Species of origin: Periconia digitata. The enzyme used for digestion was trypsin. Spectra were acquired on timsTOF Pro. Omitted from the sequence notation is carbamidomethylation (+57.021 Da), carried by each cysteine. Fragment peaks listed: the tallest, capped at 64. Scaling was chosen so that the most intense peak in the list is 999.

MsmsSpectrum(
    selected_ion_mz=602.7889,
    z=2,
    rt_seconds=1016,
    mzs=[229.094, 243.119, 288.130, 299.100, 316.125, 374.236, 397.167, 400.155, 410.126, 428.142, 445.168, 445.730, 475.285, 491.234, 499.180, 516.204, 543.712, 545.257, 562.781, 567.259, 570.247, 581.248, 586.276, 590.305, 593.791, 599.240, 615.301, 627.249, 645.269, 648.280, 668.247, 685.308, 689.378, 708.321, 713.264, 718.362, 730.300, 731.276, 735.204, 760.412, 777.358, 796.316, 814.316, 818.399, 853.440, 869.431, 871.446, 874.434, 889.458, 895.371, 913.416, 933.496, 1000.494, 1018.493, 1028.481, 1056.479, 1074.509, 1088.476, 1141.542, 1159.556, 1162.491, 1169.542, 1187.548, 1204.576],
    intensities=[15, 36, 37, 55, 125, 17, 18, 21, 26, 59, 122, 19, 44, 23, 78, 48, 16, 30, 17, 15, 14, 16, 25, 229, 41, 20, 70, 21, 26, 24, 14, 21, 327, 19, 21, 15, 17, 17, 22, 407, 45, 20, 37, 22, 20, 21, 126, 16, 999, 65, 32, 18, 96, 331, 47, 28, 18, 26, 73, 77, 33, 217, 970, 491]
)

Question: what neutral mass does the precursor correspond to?
1203.563 Da, where the mass equals 2 times (m/z − 1.00728).

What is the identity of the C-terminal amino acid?
Lysine, K.

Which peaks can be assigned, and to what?
* 374.24 = y3 +VQK
* 475.29 = y4 +T
* 590.31 = y5 +D
* 689.38 = y6 +V
* 760.41 = y7 +A
* 889.46 = y8 +E
* 1018.49 = y9 +E
* 316.13 = b2 +WE
* 445.17 = b3 +E
* 516.20 = b4 +A
* 730.30 = b6 +VD
* 871.45 = y8-H2O
* 1000.49 = y9-H2O
* 288.13 = a2
* 593.79 = parent-H2O²⁺
* 1204.58 = parent

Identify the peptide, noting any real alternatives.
{"WEEAVDTVQK": "99%"}

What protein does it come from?
Methyltransferase type 11 domain-containing protein (PDIGIT_LOCUS7347, A0A9W4UE76), residues 238 to 247.

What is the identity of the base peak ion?
Ion: y8. m/z: 889.458. Corresponds to the last 8 residues (EAVDTVQK), charge 1+.

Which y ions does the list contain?
y3, y4, y5, y6, y7, y8 and y9.

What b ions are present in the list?
b2, b3, b4 and b6.